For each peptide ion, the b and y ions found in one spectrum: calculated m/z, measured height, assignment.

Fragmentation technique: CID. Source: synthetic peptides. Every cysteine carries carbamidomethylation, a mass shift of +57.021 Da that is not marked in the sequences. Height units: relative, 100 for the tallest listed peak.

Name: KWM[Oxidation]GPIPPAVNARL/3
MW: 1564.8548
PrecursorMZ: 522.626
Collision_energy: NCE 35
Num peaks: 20
286.679 1 y5++
359.240 1 y3+
365.191 4 b6++
370.724 3 y7++
413.718 14 b7++
419.251 100 y8++
462.217 5 b3+
473.283 6 y4+
497.763 7 b9++
547.297 5 b10++
552.830 3 y11++
572.352 3 y5+
604.318 1 b11++
643.389 2 y6+
717.887 9 b13++
719.387 3 y13++
729.375 52 b6+
740.441 17 y7+
826.428 2 b7+
837.494 4 y8+

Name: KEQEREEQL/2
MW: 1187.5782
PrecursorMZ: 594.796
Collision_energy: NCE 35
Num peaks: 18
258.145 3 b2+
260.160 8 y2+
386.203 5 b3+
389.203 2 y3+
465.220 12 b7++
466.228 14 y7++
515.246 15 b4+
518.246 5 y4+
529.249 100 b8++
530.749 15 y8++
671.347 7 b5+
674.347 25 y5+
800.390 12 b6+
803.389 19 y6+
929.432 22 b7+
931.448 36 y7+
1057.491 3 b8+
1060.491 63 y8+

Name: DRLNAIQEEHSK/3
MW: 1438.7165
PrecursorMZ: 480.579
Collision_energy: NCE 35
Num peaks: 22
234.145 5 y2+
272.135 5 b2+
285.653 9 b5++
315.148 2 y5++
342.195 8 b6++
371.204 7 y3+
379.177 11 y6++
385.219 1 b3+
406.225 3 b7++
435.719 9 y7++
470.746 1 b8++
471.238 5 y8++
499.262 7 b4+
500.246 10 y4+
570.299 100 b5+
603.797 14 b10++
629.289 35 y5+
647.313 8 b11++
683.383 27 b6+
757.348 61 y6+
811.442 3 b7+
870.432 1 y7+

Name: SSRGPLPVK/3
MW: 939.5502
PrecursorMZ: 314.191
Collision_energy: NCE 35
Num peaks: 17
147.113 6 y1+
172.121 19 y3++
175.071 1 b2+
243.127 6 b5++
246.181 3 y2+
277.189 11 y5++
299.669 53 b6++
305.700 3 y6++
331.172 2 b3+
343.234 100 y3+
348.195 5 b7++
383.750 9 y7++
388.194 2 b4+
397.730 4 b8++
427.266 9 y8++
456.318 3 y4+
598.331 5 b6+

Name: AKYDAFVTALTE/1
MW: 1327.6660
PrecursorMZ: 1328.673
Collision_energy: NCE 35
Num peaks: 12
478.230 2 b4+
534.277 1 y5+
549.267 2 b5+
633.345 2 y6+
696.335 10 b6+
795.404 33 b7+
851.451 1 y8+
896.451 21 b8+
967.488 43 b9+
1080.572 100 b10+
1181.620 59 b11+
1257.636 2 y11+

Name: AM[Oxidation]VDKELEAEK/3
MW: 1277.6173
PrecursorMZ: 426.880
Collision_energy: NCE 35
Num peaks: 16
147.113 1 y1+
219.080 6 b2+
295.163 1 y5++
318.148 2 b3+
345.660 3 b6++
347.193 7 y3+
402.202 5 b7++
466.723 2 b8++
476.235 11 y4+
481.245 14 y8++
502.242 1 b9++
530.780 100 y9++
589.319 4 y5+
604.297 11 y10++
690.313 4 b6+
718.362 2 y6+

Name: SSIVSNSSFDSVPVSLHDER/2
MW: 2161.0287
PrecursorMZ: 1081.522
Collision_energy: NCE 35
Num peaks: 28
304.162 1 y2+
419.188 1 y3+
556.247 7 y4+
669.331 5 y5+
675.331 1 b7+
756.363 14 y6+
787.876 1 y14++
855.432 2 y7+
888.413 3 y16++
909.431 2 b9+
929.945 2 b18++
937.948 3 y17++
952.485 100 y8+
994.466 2 b19++
1024.458 6 b10+
1051.553 7 y9+
1111.490 2 b11+
1138.585 16 y10+
1210.559 5 b12+
1253.612 7 y11+
1400.680 4 y12+
1406.680 1 b14+
1487.713 4 y13+
1574.745 3 y14+
1688.787 2 y15+
1743.855 1 b17+
1775.819 3 y16+
1858.882 5 b18+

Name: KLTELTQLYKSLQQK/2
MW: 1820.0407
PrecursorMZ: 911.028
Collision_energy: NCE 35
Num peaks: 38
275.171 5 y2+
343.234 5 b3+
403.230 5 y3+
407.737 1 b7++
464.279 3 b8++
472.277 7 b4+
516.314 12 y4+
568.327 11 y9++
585.361 28 b5+
603.346 61 y5+
609.858 1 b10++
618.851 5 y10++
653.374 4 b11++
675.393 8 y11++
686.408 17 b6+
709.916 9 b12++
731.441 47 y6+
739.914 5 y12++
773.946 21 b13++
790.438 51 y13++
814.467 23 b7+
837.975 51 b14++
846.980 100 y14++
894.504 91 y7+
927.551 40 b8+
1007.588 35 y8+
1090.614 56 b9+
1135.647 21 y9+
1218.709 40 b10+
1236.695 56 y10+
1305.741 9 b11+
1349.779 19 y11+
1418.825 27 b12+
1478.821 7 y12+
1546.884 32 b13+
1579.869 5 y13+
1674.943 3 b14+
1692.953 4 y14+

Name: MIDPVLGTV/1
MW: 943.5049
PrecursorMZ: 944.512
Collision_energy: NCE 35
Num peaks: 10
360.159 3 b3+
389.239 2 y4+
457.212 2 b4+
556.280 39 b5+
585.361 59 y6+
669.364 88 b6+
700.388 22 y7+
726.385 45 b7+
813.472 2 y8+
827.433 100 b8+